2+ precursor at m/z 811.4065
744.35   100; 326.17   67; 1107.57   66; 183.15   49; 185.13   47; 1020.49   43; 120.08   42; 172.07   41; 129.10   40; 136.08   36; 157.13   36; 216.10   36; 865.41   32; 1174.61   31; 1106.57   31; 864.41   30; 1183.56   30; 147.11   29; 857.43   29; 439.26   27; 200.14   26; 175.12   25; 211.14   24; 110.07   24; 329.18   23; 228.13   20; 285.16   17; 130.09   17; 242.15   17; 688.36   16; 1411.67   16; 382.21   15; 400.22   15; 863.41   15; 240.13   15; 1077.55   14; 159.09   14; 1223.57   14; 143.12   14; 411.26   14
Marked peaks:
136.08  imm. Y
175.12  y1
183.15  a2
211.14  b2
216.10  GSA internal
326.17  b3
411.26  a4
439.26  b4
744.35  y7
857.43  y8
1020.49  y9
1183.56  y10
1411.67  y12
Peptide candidates:
1. PIDLYYLPGSAPC(cam)R (99%)
Mass error: +0.9 ppm
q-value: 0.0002
Protein's organism: Tenebrio molitor
Precursor neutral mass: 1620.798 Da
Order not fixed by the main ion series: P1-I2, P8-C13

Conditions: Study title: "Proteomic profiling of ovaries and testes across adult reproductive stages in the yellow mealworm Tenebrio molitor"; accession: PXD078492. Taxonomy: Tenebrio molitor. The sample: material: ovary; time: 1 days post-eclosion. Cleaved with trypsin. Spectra were acquired by HCD fragmentation; the instrument was Q Exactive HF.